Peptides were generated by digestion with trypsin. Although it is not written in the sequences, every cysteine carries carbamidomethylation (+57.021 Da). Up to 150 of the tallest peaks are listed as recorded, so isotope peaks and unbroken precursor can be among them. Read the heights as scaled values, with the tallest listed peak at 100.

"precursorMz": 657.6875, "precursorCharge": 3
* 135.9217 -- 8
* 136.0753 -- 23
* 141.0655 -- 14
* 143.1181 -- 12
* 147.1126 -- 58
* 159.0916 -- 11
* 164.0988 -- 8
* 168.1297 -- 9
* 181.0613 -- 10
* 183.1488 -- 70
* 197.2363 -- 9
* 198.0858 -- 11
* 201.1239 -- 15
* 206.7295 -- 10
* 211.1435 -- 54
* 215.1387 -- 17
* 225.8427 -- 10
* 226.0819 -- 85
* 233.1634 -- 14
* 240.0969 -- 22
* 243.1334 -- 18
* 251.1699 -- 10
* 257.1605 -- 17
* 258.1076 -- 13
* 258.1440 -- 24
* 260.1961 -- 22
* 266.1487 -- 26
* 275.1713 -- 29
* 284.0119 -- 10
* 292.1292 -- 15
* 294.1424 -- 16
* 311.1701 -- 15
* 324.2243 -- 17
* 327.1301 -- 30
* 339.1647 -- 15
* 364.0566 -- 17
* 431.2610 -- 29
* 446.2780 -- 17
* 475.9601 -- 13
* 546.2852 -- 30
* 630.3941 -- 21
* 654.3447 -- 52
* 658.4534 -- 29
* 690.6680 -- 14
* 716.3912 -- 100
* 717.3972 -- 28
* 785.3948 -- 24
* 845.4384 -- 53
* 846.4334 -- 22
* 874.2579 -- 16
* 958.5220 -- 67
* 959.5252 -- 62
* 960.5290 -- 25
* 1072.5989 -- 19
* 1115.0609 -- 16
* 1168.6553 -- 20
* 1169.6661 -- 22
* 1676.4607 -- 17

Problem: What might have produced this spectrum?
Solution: EQSIITMPLLEGLDGVQK
Confidence: 0.99

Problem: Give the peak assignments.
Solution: [(147.1126, "y1"), (183.1488, "int. PL-CO"), (201.1239, "int. SI"), (211.1435, "int. PL"), (215.1387, "int. IT"), (240.0969, "b2-H2O"), (243.1334, "int. LE"), (257.1605, "y2-H2O"), (258.1076, "b2"), (258.1440, "y2-NH3"), (275.1713, "y2"), (327.1301, "b3-H2O"), (431.2610, "y4"), (546.2852, "y5"), (654.3447, "b6-H2O"), (716.3912, "y7"), (717.3972, "y7 isotope"), (785.3948, "b7-H2O"), (845.4384, "y8"), (958.5220, "y9"), (959.5252, "y9 isotope"), (960.5290, "y9 2nd isotope"), (1168.6553, "y11"), (1169.6661, "y11 isotope")]